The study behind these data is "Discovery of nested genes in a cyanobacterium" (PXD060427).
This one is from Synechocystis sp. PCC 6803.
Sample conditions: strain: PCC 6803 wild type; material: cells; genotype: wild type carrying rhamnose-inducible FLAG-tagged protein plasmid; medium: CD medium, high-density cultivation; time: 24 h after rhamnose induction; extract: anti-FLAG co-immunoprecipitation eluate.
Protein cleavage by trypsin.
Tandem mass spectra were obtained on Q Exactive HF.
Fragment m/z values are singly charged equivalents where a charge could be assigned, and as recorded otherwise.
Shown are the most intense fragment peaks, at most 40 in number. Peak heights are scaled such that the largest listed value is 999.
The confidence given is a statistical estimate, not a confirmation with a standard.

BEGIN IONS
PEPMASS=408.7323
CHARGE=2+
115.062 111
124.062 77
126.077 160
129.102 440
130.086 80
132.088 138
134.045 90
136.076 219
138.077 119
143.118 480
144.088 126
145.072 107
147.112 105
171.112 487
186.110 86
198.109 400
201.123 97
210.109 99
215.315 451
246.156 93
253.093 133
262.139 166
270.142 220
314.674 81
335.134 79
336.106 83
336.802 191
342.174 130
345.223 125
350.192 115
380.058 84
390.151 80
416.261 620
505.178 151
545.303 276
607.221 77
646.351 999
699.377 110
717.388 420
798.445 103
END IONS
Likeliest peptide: VATEAVAR
Chance of being right: 99%
Other candidates: none
Monoisotopic mass: 815.4501 Da; Share of listed intensity explained: 46%; Backbone bonds with an ion: 6 of 7; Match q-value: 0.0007; From protein: Pyruvate dehydrogenase E1 component subunit alpha (pdhA, P74490); Residues: 238-245; Protein's organism: Synechocystis sp.; Neutral mass: 815.450 Da
Marked peaks: 143.12: a2; 171.11: b2; 246.16: y2; 314.67: y6-H2O^2; 345.22: y3; 350.19: y7-H2O^2; 416.26: y4; 545.30: y5; 646.35: y6; 699.38: y7-H2O; 717.39: y7